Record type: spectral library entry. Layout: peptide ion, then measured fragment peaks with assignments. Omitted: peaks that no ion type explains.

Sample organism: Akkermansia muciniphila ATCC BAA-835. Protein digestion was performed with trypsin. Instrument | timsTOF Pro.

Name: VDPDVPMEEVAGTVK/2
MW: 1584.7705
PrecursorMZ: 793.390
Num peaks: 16
213.087 4 int(DP)
284.161 6 a3
312.156 15 b3
328.112 1 int(DPD)
404.250 2 y4
427.183 12 b4
475.288 1 y5
498.255 8 a5
526.249 33 b5
580.305 2 y11(2+)
669.285 1 int(PDVPME)
703.397 2 y7
963.474 2 y9
1060.531 33 y10
1371.679 100 y13
1486.704 10 y14
ID confidence: 0.99

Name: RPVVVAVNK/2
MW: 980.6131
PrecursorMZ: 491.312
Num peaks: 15
244.130 2 y2-17
261.156 3 y2
360.227 5 y3
431.259 2 y4
452.297 5 b4
513.297 1 y5-17
523.369 2 a5
551.366 7 b5
622.402 25 b6
693.473 15 a7
721.470 23 b7
807.521 2 a8
818.473 3 b8-17
835.503 13 b8
981.618 100 precursor
ID confidence: 0.99